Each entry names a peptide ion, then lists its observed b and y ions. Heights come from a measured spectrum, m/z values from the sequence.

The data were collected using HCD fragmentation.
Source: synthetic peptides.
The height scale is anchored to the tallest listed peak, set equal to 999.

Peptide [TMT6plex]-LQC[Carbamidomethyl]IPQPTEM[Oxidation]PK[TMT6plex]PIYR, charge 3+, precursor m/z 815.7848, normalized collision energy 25
343.254	250	b1
575.336	500	y7++
631.344	250	b3
738.908	500	y10++
744.428	999	b4
851.463	749	y12++
949.518	250	b12++
969.539	500	b6
1002.630	250	y6

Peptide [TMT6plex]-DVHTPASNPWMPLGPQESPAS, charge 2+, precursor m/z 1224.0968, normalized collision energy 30
274.140	140	y3
345.197	200	b1
361.172	90	y4
581.324	120	b3
667.838	130	b10++
682.372	380	b4
715.326	250	y7
733.358	240	b11++
772.347	250	y8
850.462	100	b6
866.938	90	b14++
937.494	80	b7
982.484	999	y10
1044.015	140	b17++
1051.537	370	b8
1087.531	190	b18++
1113.525	120	y11
1171.575	180	b20++
1334.669	210	b10
1465.710	809	b11

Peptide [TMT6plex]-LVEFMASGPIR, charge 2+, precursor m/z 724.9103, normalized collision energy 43
175.119	729	y1
288.203	30	y2
343.254	999	b1
385.256	90	y3
442.277	90	y4
529.309	100	y5
571.365	589	b3
600.346	110	y6
718.434	589	b4
731.387	100	y7
849.474	260	b5
878.455	230	y8
920.511	130	b6
1007.498	210	y9
1064.565	90	b8
1106.566	200	y10

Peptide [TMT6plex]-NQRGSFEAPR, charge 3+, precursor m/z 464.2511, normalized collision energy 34
175.119	599	y1
272.172	210	y2
310.164	20	y5++
314.690	160	b3++
343.209	480	y3
344.213	250	b1
386.717	60	b5++
460.251	190	b6++
472.251	410	y4
524.270	150	y9++
524.772	999	b7++
560.291	430	b8++
608.817	100	b9++
619.320	360	y5
706.352	120	y6
763.373	370	y7
772.426	20	b5
1048.537	60	b7

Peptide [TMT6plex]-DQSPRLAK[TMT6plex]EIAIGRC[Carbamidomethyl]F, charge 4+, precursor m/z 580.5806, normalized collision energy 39
166.086	220	y1
326.117	203	y2
345.197	999	b1
407.224	152	b5++
473.256	288	b2
495.293	423	b9+++
532.987	186	b10+++
539.240	135	y4
556.666	508	b11+++
560.288	406	b3
594.361	152	b12+++
613.368	203	b13+++
652.324	102	y5
659.042	457	y15+++
661.876	119	y9++
665.402	85	b14+++
697.395	322	y10++
723.361	271	y6
742.435	68	b9++
753.937	186	y11++
798.977	68	b10++
834.496	51	b11++
836.445	135	y7
965.487	85	y8

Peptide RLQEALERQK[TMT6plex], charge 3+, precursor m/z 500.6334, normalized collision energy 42
270.192	120	b2
330.721	260	y3++
376.276	829	y1
398.251	200	b3
487.303	619	y6++
498.783	280	b8++
504.334	569	y2
527.294	699	b4
551.825	150	y7++
598.331	649	b5
615.854	390	y8++
672.396	999	y9++
711.415	280	b6
840.457	330	b7

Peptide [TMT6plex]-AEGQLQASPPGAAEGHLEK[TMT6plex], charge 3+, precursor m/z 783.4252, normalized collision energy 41
301.207	120	b1
376.276	290	y1
378.234	70	y4++
406.745	40	y5++
430.250	200	b2
471.266	20	y6++
487.271	140	b3
505.318	370	y2
506.785	30	y7++
542.303	20	y8++
570.814	30	y9++
615.330	999	b4
618.402	340	y3
619.341	130	y10++
667.867	160	y11++
711.383	20	y12++
728.414	380	b5
755.461	110	y4
812.483	170	y5
856.473	280	b6
927.510	140	b7
941.525	60	y6
1012.562	50	y7
1014.542	120	b8
1083.600	20	y8
1140.621	40	y9
1237.674	90	y10
1334.727	30	y11

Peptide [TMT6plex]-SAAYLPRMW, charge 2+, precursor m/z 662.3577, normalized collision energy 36
205.097	320	y1
317.202	190	b1
336.138	80	y2
388.239	120	b2
459.276	450	b3
494.793	330	b7++
560.313	150	b8++
589.292	210	y4
622.340	999	b4
702.376	80	y5
735.424	769	b5
865.439	130	y6
936.476	210	y7
1007.513	220	y8

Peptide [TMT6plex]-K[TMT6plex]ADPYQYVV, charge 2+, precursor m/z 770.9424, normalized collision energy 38
217.155	46	y2
435.776	116	b4++
517.308	372	b5++
581.337	999	b6++
587.428	70	b1
658.465	23	b2
662.869	186	b7++
773.492	302	b3
1033.608	70	b5
1161.667	70	b6